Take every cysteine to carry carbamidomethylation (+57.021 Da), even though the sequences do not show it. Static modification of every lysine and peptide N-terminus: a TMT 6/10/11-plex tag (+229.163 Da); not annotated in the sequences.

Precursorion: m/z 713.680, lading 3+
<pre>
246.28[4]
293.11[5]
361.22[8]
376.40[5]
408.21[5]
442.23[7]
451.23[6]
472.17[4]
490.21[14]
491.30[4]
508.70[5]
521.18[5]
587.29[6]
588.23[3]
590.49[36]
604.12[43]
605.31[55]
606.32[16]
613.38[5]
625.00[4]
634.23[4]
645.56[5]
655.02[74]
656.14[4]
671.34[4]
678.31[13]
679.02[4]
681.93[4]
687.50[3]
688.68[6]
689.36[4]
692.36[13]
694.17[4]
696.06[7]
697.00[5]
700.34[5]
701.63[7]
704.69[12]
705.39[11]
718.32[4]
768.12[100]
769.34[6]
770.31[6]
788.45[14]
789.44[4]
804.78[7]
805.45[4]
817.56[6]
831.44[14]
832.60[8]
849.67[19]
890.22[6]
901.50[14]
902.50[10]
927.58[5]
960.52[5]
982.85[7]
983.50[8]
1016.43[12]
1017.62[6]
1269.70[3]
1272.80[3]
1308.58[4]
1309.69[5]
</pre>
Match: AEDGSVIDYELIDQ[Deamidated]DAR (prob. 98%)
Modifications: deamidation on Q14; Calculated mass: 2138.0218 Da; Protein: Annexin A2 (ANXA2, P07355)
Peak assignments: 361.22 y3; 490.21 y4; 491.30 y4 iso1; 587.29 y5-H2O; 590.49 b9^2; 605.31 y5; 606.32 y5 iso1; 655.02 b10^2; 671.34 b5-H2O; 689.36 b5; 700.34 y6-H2O; 718.32 y6; 768.12 b12^2; 788.45 b6; 789.44 b6 iso1; 831.44 y7; 832.60 y7 iso1; 901.50 b7; 902.50 b7 iso1; 960.52 y8; 1016.43 b8; 1017.62 b8 iso1; 1308.58 b10

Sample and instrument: Organism(s): Homo sapiens. Sample details: fraction: 2. The enzyme used for digestion was trypsin. The mass spectrometer used was Orbitrap Fusion Lumos, with CID as the fragmentation method. Fragment masses are of low resolution, good to about 0.5 m/z.